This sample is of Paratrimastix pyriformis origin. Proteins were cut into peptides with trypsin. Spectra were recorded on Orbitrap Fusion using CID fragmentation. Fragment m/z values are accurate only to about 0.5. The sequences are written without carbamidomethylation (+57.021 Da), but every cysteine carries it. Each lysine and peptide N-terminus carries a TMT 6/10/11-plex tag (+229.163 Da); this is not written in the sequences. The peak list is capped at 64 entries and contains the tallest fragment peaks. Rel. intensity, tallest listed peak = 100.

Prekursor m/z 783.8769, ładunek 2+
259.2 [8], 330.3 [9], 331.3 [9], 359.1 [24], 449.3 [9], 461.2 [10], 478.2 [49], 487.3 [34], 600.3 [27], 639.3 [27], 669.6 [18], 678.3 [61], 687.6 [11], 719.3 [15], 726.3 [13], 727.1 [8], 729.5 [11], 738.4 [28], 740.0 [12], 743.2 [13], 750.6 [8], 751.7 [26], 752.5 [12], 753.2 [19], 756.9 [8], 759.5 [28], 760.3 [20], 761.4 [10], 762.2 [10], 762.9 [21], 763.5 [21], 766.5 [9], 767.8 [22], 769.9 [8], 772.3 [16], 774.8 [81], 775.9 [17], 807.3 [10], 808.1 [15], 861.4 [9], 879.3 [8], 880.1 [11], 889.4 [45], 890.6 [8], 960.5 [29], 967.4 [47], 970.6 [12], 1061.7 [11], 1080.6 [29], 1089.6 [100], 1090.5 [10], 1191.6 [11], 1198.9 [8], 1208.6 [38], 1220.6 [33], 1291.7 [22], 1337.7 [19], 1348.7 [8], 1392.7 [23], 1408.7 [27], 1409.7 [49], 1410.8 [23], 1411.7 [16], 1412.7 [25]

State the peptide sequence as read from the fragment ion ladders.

The precursor has m/z 783.8769 and charge 2+, which gives a neutral mass of 1565.739 Da.

The y series is read from the C-terminus and starts from water plus a proton (19.018):
y? 478.2: +459.2 = a gap, not read here
y? 678.3: +200.1 = perhaps A + E, or L/I + S, or T + V (order unknown)
y? 807.3: +129.0 = E
y? 967.4: +160.1 = C(+57.02)
y? 1080.6: +113.2 = L/I
y? 1208.6: +128.0 = Q
Subtracting the last y ion from MH+: 358.1 = E with the terminal +229.16

b series, read from the N-terminus, beginning at a proton (1.007):
b1 359.1: +358.1 = E with the terminal +229.16
b2 487.3: +128.2 = Q
b3 600.3: +113.0 = L/I
b5 889.4: +289.1 = perhaps C(+57.02) + E (order unknown)
b6 960.5: +71.1 = A
b7 1089.6: +129.1 = E
b8 1220.6: +131.0 = M
b9 1291.7: +71.1 = A
b10 1392.7: +101.0 = T
How far from the last b ion to MH+ minus water? 156.0 = R

With a calculated mass of 1565.738 Da, EQLCEAEMATR is the matched peptide. These steps cannot tell L from I.

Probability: 99%
Matched peaks: [(259.2, "y2-NH3"), (331.3, "a1"), (359.1, "b1"), (478.2, "y4"), (487.3, "b2"), (600.3, "b3"), (678.3, "y6"), (774.8, "p-H2O++"), (807.3, "y7"), (889.4, "b5"), (890.6, "b5 isotope"), (960.5, "b6"), (967.4, "y8"), (1080.6, "y9"), (1089.6, "b7"), (1090.5, "b7 isotope"), (1208.6, "y10"), (1220.6, "b8"), (1291.7, "b9"), (1392.7, "b10")]